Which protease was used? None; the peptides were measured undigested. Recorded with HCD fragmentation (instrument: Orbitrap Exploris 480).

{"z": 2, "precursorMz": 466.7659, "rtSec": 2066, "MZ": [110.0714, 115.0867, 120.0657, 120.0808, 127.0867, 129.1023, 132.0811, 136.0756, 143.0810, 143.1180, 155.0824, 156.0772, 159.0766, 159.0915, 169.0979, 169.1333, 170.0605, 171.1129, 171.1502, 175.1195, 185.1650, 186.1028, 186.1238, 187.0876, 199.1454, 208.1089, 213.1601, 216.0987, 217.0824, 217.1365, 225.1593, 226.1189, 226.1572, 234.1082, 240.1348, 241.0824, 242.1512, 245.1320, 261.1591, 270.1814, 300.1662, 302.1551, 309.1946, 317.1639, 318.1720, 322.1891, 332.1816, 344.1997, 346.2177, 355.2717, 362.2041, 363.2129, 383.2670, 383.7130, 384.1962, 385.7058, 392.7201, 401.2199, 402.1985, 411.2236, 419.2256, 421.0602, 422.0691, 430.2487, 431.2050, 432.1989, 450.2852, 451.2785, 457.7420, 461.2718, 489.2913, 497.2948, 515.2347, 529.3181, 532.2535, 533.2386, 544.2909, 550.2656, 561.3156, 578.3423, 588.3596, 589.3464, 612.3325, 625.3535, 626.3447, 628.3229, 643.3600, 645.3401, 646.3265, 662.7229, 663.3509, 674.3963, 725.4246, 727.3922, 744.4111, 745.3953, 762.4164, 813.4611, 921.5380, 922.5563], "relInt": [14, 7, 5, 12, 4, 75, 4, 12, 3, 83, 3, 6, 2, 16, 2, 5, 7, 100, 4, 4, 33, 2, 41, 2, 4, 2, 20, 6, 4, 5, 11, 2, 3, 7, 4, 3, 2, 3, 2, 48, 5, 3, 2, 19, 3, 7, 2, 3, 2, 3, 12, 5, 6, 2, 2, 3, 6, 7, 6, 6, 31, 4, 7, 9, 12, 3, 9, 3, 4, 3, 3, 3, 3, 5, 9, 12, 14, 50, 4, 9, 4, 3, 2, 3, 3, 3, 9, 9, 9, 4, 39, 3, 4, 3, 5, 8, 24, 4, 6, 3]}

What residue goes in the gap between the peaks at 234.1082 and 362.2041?
The interval measures 128.0959 and matches lysine (K), residue mass 128.0950.

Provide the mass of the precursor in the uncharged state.
931.517 Da, from (m/z − 1.00728) × 2.

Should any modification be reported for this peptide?
None to report.

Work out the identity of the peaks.
- 120.07: y1
- 143.12: a2
- 171.11: b2
- 171.15: int VV-CO
- 185.17: int VL-CO
- 186.12: int GK
- 199.15: int VV
- 213.16: int VL
- 216.10: y2-H2O
- 217.08: y2-NH3
- 217.14: int LM-CO
- 234.11: y2
- 245.13: int LM
- 270.18: b3
- 300.17: int GKN
- 302.16: int LMG
- 317.16: int MGK
- 332.18: y6^2
- 344.20: int VLM
- 355.27: a4
- 362.20: y3
- 383.27: b4
- 401.22: int VLMG
- 402.20: y4-NH3
- 419.23: y4
- 430.25: int LMGK
- 431.21: int MGKN
- 532.25: y5-H2O
- 533.24: y5-NH3
- 550.27: y5
- 645.34: y6-H2O
- 646.33: y6-NH3
- 663.35: y6
- 744.41: y7-H2O
- 745.40: y7-NH3
- 762.42: y7
- 813.46: b8

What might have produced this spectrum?
AVVLMGKNT [very high, 99%]

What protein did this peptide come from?
Large ribosomal subunit protein uL10 (RPLP0, P05388, Homo sapiens), residues 51 to 59.